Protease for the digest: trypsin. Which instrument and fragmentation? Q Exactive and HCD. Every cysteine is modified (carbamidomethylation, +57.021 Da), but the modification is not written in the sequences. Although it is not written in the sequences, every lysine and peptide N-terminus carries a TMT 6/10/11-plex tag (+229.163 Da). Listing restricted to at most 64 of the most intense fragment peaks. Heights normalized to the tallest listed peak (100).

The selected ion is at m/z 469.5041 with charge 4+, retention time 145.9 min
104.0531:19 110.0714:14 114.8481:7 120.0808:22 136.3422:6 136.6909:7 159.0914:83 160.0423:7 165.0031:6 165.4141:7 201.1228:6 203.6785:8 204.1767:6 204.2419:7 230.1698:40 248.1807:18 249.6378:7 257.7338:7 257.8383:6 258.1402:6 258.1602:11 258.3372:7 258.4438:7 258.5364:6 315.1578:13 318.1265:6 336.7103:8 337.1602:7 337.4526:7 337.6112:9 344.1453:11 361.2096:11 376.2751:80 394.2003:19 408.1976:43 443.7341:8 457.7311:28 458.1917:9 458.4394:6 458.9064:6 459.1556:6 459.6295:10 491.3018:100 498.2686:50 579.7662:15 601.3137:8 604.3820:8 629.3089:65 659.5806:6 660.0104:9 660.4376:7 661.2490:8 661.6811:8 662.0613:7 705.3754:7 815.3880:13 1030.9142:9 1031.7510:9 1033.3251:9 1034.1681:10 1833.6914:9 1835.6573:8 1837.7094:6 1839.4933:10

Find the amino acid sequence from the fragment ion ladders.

With m/z 469.5041 and charge 4+, the precursor has a neutral mass of 1873.987 Da.

We read the y series from the C-terminus, starting from water plus a proton (19.018):
y1 376.2751: +357.2573 = K(+229.16)
y2 491.3018: +115.0267 = D
y3 604.3820: +113.0802 = L/I
From the final y ion to the full peptide (MH+): 1270.61 = an unassigned stretch

Starting from a proton (1.007), the b series reads from the N-terminus:
b1 361.2096: +360.2023 = M with the terminal +229.16
b2 498.2686: +137.0590 = H
b3 629.3089: +131.0403 = M
b4 815.3880: +186.0791 = W

Given the precursor mass, the b ion at 815.3880 and the y ion at 604.3820 break bonds that are 456.23 apart: an unassigned stretch

Sequence with mass gaps: MHMW[456.23]LDK. I and L are not distinguished.

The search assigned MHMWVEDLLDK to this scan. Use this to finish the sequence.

456.23 Da is VEDL, whose residues add up to 456.222.
Calculated mass 1873.984 Da; observed 1873.987 Da.

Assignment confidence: near certain, 99%
Peaks accounted for: 104.0531 (imm M), 110.0714 (imm H), 159.0914 (imm W), 230.1698 (tag ion), 249.6378 (b2++), 315.1578 (b3++), 318.1265 (internal-MW), 344.1453 (internal-VED), 361.2096 (b1+), 376.2751 (y1+), 408.1976 (b4++), 457.7311 (b5++), 491.3018 (y2+), 498.2686 (b2+), 579.7662 (b7++), 601.3137 (a3+), 604.3820 (y3+), 629.3089 (b3+), 815.3880 (b4+)